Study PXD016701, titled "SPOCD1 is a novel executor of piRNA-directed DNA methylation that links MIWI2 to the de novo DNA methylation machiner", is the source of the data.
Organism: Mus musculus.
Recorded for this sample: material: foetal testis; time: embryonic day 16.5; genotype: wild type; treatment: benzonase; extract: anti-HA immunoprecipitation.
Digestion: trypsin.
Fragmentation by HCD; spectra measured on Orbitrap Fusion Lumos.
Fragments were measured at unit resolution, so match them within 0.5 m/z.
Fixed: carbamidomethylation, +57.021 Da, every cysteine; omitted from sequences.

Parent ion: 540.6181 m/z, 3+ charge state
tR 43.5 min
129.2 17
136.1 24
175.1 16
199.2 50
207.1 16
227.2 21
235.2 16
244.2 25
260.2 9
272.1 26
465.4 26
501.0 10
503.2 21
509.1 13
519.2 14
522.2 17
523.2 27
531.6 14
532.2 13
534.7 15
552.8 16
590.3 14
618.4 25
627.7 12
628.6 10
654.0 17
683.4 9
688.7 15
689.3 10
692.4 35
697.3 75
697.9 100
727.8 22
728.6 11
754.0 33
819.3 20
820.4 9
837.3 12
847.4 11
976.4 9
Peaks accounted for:
- y1 +R, 175.1
- y4 +SKE, 519.2
- y4 2+, 260.2
- y5 +A, 590.3
- y8 +DAA, 847.4
- y9 +E, 976.4
- y10 2+ +K, 552.8
- y11 2+ +M, 618.4
- y12 2+ +A, 654.0
- y13 2+ +S, 697.3
- y13 3+, 465.4
- y14 2+ +L, 754.0
- y14 3+, 503.2
- b2 +LL, 227.2
- a2, 199.2
- precursor-H2O 3+, 534.7
Best match: LLSAMKEDAAASKER [secure, 99%]
PTMs: none
Molecular formula: C67H118N20O24S
Matched intensity: 43%
Bonds covered: 10 of 14
Protein: Kinectin (Ktn1, Q61595)
Protein positions: 343-357
Organism: Mus musculus
Observed mass: 1618.832 Da
Stretches of unproven order: D8-A10, S12-E14